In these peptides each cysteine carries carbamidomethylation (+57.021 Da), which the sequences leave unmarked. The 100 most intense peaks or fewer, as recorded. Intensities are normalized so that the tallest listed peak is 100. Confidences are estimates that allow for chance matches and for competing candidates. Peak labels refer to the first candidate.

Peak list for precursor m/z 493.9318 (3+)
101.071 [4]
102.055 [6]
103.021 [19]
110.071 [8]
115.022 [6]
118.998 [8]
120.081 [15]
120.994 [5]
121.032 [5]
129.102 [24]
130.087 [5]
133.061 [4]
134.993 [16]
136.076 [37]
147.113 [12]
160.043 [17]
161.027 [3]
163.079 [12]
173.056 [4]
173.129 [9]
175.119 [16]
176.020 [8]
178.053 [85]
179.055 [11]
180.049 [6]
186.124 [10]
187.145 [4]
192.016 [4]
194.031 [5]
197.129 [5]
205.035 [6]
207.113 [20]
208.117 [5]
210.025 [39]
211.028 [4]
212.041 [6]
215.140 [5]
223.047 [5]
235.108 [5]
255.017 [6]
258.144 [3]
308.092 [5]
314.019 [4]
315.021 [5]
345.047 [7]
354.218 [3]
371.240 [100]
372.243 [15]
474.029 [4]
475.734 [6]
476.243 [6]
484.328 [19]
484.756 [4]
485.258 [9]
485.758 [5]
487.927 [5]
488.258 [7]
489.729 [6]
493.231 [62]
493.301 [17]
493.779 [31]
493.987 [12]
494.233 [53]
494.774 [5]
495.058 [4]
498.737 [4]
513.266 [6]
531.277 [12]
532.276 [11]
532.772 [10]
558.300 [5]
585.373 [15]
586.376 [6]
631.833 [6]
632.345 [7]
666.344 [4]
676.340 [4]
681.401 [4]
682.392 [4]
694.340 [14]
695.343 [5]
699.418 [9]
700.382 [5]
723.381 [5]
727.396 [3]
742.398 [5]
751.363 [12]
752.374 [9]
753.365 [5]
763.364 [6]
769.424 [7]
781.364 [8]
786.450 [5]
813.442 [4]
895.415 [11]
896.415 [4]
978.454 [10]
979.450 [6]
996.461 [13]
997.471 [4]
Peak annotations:
175.119,y1
371.240,y3
186.124,y3++
484.328,y4
585.373,y5
699.418,y6
786.450,y7
676.340,y12++
531.277,b5
694.340,b6
781.364,b7
895.415,b8
996.461,b9
498.737,b9++
354.218,y3-NH3
681.401,y6-H2O
682.392,y6-NH3
769.424,y7-NH3
513.266,b5-H2O
763.364,b7-H2O
978.454,b9-H2O
489.729,b9-H2O++
666.344,a6
487.927,precursor-H2O+++
488.258,precursor-NH3+++
136.076,imm. Y
372.243,y3 iso1
586.376,y5 iso1
695.343,b6 iso1
896.415,b8 iso1
979.450,b9-H2O iso1
997.471,b9 iso1
ID: KLSDSYSNTLPVR [99%]
PTMs: none; Elemental formula: C64H106N18O22; Theoretical neutral mass: 1478.7729 Da; Share of listed intensity explained: 34%; Neutral mass: 1478.774 Da

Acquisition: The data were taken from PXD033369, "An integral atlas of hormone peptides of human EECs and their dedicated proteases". The specimen is from Homo sapiens. Protease for the digest: trypsin. Data were collected on Orbitrap Exploris 480.